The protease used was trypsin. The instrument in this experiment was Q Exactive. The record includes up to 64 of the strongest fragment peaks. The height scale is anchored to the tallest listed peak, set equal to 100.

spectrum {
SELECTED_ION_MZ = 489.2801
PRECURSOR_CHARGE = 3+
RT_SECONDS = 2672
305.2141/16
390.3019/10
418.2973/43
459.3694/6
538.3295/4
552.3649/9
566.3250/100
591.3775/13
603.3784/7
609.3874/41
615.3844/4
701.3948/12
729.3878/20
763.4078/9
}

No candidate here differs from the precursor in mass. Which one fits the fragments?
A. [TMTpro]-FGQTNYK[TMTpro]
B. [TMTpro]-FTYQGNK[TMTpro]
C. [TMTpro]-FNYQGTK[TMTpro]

Final answer: C, [TMTpro]-FNYQGTK[TMTpro].

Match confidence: high
Labelled peaks:
m/z 305.21: cleaved tag
m/z 538.33: a2
m/z 552.36: y2
m/z 566.33: b2
m/z 591.38: y3-H2O
m/z 609.39: y3
m/z 701.39: a3
m/z 729.39: b3